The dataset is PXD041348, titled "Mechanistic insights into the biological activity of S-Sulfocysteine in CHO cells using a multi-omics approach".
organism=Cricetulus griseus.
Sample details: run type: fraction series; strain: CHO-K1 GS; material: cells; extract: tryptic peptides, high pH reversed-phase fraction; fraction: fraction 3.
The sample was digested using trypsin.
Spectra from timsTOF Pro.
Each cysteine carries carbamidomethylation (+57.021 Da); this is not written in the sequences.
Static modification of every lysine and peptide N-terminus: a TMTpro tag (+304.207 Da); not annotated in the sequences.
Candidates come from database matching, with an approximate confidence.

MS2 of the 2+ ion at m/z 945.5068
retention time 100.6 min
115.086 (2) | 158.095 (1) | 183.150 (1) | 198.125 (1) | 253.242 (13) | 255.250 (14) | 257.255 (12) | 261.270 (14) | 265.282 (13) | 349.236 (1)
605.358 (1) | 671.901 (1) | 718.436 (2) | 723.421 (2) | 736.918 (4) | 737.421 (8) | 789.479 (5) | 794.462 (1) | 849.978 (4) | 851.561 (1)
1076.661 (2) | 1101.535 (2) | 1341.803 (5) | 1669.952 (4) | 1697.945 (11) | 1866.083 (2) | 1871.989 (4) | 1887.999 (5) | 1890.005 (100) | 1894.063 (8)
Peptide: VNSLAPGPISGTEGMR
Confidence in the match: low, 60%
Could also be: none of these - low, 40%
Measured neutral mass: 1888.999 Da
Peak labels: y1-NH3 at 158.095; b3 at 605.358; b4 at 718.436; b5 at 789.479; y11 at 1101.535; precursor at 1890.005